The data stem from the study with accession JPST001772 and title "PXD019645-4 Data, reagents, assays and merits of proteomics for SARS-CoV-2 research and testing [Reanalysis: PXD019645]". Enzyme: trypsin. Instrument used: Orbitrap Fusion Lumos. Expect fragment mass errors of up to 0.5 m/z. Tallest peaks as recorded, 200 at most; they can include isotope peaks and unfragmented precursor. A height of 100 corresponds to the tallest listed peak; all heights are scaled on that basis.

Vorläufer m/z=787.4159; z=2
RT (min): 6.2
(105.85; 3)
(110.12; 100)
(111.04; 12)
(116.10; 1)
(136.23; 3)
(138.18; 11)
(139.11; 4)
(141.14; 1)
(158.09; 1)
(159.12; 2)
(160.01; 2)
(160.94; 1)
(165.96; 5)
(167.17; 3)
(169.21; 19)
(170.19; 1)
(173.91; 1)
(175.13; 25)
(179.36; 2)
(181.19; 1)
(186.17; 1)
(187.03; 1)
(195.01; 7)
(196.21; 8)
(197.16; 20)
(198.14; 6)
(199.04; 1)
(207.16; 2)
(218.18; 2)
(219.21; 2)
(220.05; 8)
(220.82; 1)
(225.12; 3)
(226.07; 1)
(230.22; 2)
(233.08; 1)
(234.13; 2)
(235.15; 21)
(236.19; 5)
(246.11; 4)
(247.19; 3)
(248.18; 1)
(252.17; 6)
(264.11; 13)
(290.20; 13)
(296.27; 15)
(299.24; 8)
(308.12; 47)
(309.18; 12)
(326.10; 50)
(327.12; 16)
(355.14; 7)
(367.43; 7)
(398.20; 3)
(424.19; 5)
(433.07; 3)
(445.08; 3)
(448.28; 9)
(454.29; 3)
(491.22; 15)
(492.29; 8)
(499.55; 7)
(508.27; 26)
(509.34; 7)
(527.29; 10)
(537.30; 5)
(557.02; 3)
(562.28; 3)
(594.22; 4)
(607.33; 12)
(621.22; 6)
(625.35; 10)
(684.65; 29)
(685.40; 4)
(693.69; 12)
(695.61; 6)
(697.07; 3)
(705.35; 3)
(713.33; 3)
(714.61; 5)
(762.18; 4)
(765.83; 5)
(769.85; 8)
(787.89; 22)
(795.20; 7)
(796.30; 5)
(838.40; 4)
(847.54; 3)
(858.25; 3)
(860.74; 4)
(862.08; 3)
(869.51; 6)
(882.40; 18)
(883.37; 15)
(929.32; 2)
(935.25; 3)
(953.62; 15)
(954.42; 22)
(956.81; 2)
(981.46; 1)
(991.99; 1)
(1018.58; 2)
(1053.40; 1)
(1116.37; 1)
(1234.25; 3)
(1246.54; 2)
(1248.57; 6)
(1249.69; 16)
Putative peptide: TSHPVVASTWPVHR, highly likely
Elemental formula: C71H108N22O19; Calculated monoisotopic mass: 1572.8161 Da; Precursor error: +0.7 ppm; Share of listed intensity explained: 37%; Bond coverage: 6 of 13; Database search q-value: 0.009; Neutral mass: 1572.817 Da
Explained peaks: 110.12 = imm H | 326.10 = b3 | 308.12 = b3-H2O | 508.27 = y4 | 175.13 = y1 | 882.40 = y7 | 953.62 = y8 | 491.22 = y4-NH3 | 693.69 = y12++ | 509.34 = y4 13C | 1248.57 = y11 | 621.22 = b6